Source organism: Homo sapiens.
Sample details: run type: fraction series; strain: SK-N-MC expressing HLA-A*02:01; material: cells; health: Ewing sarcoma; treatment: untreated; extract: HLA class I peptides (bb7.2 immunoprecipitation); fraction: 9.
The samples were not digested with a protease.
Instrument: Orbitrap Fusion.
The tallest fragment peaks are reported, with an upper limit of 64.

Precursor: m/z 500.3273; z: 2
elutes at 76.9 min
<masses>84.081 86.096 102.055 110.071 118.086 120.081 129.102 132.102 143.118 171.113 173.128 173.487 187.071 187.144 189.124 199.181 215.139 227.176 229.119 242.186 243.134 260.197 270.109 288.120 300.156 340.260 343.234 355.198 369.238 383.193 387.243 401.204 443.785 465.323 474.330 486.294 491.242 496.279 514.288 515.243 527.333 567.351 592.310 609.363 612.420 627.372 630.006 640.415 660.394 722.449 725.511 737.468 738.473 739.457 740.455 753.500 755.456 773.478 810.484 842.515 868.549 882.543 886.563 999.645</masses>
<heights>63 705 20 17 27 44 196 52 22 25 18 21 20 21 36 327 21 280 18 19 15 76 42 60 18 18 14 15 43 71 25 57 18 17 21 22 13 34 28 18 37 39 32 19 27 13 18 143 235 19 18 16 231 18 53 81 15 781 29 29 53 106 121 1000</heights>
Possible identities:
- ILIGETIKI (high, 99%)
Mods: none | Calculated monoisotopic mass: 998.6376 Da | Explained intensity: 74% | Backbone bonds with an ion: 7 of 8 | Precursor neutral mass: 998.640 Da | Order not fixed by the main ion series: G4-E5
Matched peaks: immonium K-NH3 = 84.08; immonium L/I = 86.10; immonium E = 102.06; y1 = 132.10; internal IG-CO = 143.12; internal IG = 171.11; internal GE = 187.07; internal TI-CO = 187.14; a2 = 199.18; internal TI = 215.14; b2 = 227.18; y2-H2O = 242.19; y2 = 260.20; internal GET-H2O = 270.11; internal GET = 288.12; internal IGE = 300.16; b3 = 340.26; internal TIK = 343.23; y7(2+) = 387.24; internal IGET = 401.20; y8(2+) = 443.79; y4 = 474.33; b6-H2O = 609.36; b6 = 627.37; y6 = 660.39; b7-H2O = 722.45; b7 = 740.46; y7 = 773.48; b8 = 868.55; y8 = 886.56; p = 999.65